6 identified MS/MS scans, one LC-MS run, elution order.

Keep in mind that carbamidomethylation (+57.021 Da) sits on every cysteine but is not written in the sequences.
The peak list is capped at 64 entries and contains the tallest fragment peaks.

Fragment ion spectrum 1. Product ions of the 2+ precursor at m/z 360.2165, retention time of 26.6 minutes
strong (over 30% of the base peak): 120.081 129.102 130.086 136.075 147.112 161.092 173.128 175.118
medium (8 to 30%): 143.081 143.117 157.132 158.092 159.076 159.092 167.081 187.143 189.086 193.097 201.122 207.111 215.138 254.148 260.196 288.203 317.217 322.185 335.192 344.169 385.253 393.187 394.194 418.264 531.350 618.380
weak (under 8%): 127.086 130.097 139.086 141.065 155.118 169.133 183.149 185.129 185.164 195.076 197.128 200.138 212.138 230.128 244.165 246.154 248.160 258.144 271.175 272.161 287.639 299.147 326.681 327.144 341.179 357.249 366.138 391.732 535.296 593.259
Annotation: y1 +K at 147.112 | y2 +L at 260.196 | y3 +G at 317.217 | y4 +T at 418.264 | y5 +L at 531.350 | y6 +S at 618.380 | b2 +TS at 189.086 | y1-H2O at 129.102 | y1-NH3 at 130.086 | y4-NH3^2+ at 201.122 | a2 at 161.092 | LTG-H2O internal at 254.148 | LTG internal at 272.161
Leading candidate: TSLTGLK
Match confidence: 0.99
Mods: none
Calculated monoisotopic mass: 718.4225 Da

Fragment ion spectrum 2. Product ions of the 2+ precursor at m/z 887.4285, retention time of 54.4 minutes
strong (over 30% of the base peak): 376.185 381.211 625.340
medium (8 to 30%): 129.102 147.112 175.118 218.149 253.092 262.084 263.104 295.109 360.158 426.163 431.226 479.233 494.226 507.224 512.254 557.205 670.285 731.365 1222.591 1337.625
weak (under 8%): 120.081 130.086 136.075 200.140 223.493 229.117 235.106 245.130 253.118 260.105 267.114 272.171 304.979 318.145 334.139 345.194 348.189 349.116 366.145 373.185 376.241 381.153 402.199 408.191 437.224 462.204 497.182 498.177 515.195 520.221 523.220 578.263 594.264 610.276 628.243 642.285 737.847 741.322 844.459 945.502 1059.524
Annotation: y1 +R at 175.118 | y7 at 731.365 | y8 +L at 844.459 | y9 +T at 945.502 | y10 +N at 1059.524 | y11 +Y at 1222.591 | y12 +D at 1337.625 | y13^2+ +H at 737.847 | b3 +WLH at 437.224 | a2 at 272.171 | imm Y at 136.075
Leading candidate: WLHDYNTLPGSSIDR
Match confidence: 0.90
Mods: none
Calculated monoisotopic mass: 1772.8482 Da

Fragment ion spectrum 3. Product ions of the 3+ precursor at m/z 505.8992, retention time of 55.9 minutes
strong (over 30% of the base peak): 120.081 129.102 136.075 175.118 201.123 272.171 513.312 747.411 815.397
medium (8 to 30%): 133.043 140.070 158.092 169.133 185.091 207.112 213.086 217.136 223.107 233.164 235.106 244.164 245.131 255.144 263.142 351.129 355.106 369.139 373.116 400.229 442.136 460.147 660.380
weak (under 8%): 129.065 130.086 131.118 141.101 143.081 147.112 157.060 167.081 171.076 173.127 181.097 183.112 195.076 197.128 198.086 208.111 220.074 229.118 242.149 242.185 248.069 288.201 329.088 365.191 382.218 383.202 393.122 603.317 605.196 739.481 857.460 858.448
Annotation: y1 +R at 175.118 | y2 +P at 272.171 | y3 +Q at 400.229 | y4 +L at 513.312 | y5 +F at 660.380 | y6 +S at 747.411 | y1-NH3 at 158.092 | y2-NH3 at 255.144 | y3-H2O at 382.218 | y3-NH3 at 383.202 | y7-H2O at 857.460 | y7-NH3 at 858.448 | b2-H2O at 213.086 | b3-H2O at 373.116 | b4-H2O at 460.147 | SF-CO internal at 207.112 | CS-CO internal at 220.074 | SF internal at 235.106 | LQ internal at 242.149 | CS internal at 248.069 | imm F at 120.081 | imm C(cam) at 133.043 | imm Y at 136.075
Leading candidate: ETCSYQSFLQPR
Match confidence: 0.99
Mods: only the fixed ones
Calculated monoisotopic mass: 1514.6824 Da

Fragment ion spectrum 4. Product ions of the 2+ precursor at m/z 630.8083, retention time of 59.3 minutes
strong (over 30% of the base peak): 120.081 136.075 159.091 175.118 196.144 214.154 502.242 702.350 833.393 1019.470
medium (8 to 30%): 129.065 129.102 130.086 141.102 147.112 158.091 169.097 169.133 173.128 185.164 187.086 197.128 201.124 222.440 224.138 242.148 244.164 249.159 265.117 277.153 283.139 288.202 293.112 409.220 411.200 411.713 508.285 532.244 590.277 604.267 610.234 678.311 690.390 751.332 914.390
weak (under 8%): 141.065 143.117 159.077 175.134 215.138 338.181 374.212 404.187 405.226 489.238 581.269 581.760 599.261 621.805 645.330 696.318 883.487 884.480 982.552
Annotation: y1 +R at 175.118 | y3 +ND at 404.187 | y4 +Q at 532.244 | y5 +L at 645.330 | y6 +G at 702.350 | y7 +M at 833.393 | y8 +W at 1019.470 | b2 +QL at 242.148 | y1-NH3 at 158.091 | b2-H2O at 224.138 | b3-NH3 at 411.200 | b5-NH3 at 599.261 | a2 at 214.154 | parent-H2O^2+ at 621.805 | imm W at 159.091
Leading candidate: QLWMGLQNDR
Match confidence: 0.99
Mods: none
Calculated monoisotopic mass: 1259.6081 Da

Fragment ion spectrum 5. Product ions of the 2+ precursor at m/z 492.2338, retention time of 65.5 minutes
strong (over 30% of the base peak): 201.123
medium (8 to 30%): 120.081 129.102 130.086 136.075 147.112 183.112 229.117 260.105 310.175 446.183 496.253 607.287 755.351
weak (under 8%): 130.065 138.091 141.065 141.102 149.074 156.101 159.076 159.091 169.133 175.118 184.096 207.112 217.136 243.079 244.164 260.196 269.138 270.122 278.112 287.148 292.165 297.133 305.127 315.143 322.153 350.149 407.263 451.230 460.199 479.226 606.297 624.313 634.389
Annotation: y1 +K at 147.112 | y2 +Y at 310.175 | y3 +W at 496.253 | y4 +Q at 624.313 | y5 +M at 755.351 | b2 +DL at 229.117 | y1-H2O at 129.102 | y1-NH3 at 130.086 | y2-H2O at 292.165 | y3-NH3 at 479.226 | y4-H2O at 606.297 | y4-NH3 at 607.287 | a2 at 201.123 | MQ internal at 260.105 | QW-CO internal at 287.148 | QW internal at 315.143 | WY-CO internal at 322.153 | WY internal at 350.149 | MQW internal at 446.183 | imm Y at 136.075 | imm W at 159.091
Leading candidate: DLMQWYK
Match confidence: 0.99
Mods: none
Calculated monoisotopic mass: 982.4582 Da

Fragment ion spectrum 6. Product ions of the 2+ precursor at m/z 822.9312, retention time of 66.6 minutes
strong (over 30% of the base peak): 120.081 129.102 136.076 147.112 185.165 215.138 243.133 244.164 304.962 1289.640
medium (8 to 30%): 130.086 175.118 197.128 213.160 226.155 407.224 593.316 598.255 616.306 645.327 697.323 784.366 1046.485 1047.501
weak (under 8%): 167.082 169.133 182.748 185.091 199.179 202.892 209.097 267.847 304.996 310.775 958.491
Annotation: y1 +K at 147.112 | y2 +P at 244.164 | y3 +Y at 407.224 | y8 at 958.491 | y11 +PSF at 1289.640 | y11^2+ at 645.327 | b2 +EL at 243.133 | y1-H2O at 129.102 | y1-NH3 at 130.086 | y2-H2O at 226.155 | a2 at 215.138 | PS-H2O internal at 167.082 | PS internal at 185.091 | PSFHE internal at 598.255 | PSFHEV internal at 697.323 | imm F at 120.081 | imm Y at 136.076
Leading candidate: ELLPSFHEVSVYPK
Match confidence: 0.90
Mods: none
Calculated monoisotopic mass: 1643.8559 Da

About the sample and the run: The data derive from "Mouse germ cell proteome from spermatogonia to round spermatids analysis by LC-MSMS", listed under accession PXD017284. organism=Mus musculus. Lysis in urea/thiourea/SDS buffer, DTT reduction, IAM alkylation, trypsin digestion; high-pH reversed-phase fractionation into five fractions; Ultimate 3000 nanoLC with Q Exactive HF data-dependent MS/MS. Sample conditions: material: male germ cells; fraction: fraction 3. Peptides were generated by digestion with trypsin. Tandem mass spectra were obtained on Q Exactive HF by means of HCD fragmentation.